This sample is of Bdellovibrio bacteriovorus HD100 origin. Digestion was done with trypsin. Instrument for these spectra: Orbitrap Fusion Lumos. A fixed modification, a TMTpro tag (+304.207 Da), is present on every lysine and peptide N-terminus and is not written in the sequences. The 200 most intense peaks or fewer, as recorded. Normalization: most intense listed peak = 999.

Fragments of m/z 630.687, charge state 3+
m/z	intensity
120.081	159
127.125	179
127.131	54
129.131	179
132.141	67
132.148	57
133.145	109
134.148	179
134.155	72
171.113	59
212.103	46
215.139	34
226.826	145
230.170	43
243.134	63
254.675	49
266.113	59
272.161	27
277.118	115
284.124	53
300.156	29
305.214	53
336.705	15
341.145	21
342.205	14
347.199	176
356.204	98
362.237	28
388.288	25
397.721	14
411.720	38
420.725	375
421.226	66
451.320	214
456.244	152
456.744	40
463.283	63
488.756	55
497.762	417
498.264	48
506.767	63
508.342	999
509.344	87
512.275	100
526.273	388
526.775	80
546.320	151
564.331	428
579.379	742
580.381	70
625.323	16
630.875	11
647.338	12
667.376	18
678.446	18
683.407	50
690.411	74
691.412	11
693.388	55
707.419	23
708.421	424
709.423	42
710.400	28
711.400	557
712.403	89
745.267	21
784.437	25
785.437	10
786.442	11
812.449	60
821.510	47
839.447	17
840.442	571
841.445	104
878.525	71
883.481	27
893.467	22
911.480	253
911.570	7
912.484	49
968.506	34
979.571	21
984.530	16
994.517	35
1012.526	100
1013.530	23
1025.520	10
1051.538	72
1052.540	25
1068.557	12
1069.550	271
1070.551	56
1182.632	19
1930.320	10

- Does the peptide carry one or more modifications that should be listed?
  None to report.

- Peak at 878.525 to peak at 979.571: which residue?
  Difference 101.046, in line with threonine (T) (residue mass 101.048).

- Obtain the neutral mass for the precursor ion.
  By the relation M = (m/z − 1.00728) × 3, M is 1889.039 Da.

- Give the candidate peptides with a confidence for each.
  1. GTTFEATGLEAGK (99%)

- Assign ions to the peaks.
    508.342 y(2)
  579.379 y(3)
  840.442 b(5)
  711.400 b(4)
  564.331 b(3)
  708.421 y(4)
  1069.550 b(8)
  911.480 b(6)
  451.320 y(1)
  129.131 reporter
  127.125 reporter
  134.148 reporter
  120.081 immonium F
  546.320 b(3)-H2O
  277.118 int. FE
  133.145 reporter
  841.445 b(5) isotope
  1012.526 b(7)
  712.403 b(4) isotope
  509.344 y(2) isotope
  690.411 y(4)-H2O
  1051.538 b(8)-H2O
  134.155 reporter
  878.525 y(6)
  580.381 y(3) isotope
  132.141 reporter
  243.134 int. LE
  463.283 b(2)
  812.449 a(5)
  171.113 int. GL
  132.148 reporter
  1070.551 b(8) isotope
  693.388 b(4)-H2O
  127.131 reporter
  305.214 cleaved tag
  683.407 a(4)
  254.675 y(2)²⁺
  912.484 b(6) isotope
  821.510 y(5)
  709.423 y(4) isotope
  994.517 b(7)-H2O
  215.139 int. LE-CO
  300.156 int. GLE
  362.237 b(1)
  272.161 int. TGL
  883.481 a(6)
  1052.540 b(8)-H2O isotope
  1013.530 b(7) isotope
  893.467 b(6)-H2O
  979.571 y(7)
  1182.632 b(9)
  984.530 a(7)
  691.412 y(4)-H2O isotope

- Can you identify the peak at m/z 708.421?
  Ion y(4) is the peak at m/z 708.421: the last 4 residues (EAGK), charge 1+.

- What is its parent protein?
  Fibronectin type-III domain-containing protein (Bd3610, Q6MHD9), residues 113 to 125.

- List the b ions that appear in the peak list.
  b1, b2, b3, b4, b5, b6, b7, b8 and b9.

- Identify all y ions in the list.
  y1, y2, y3, y4, y5, y6 and y7.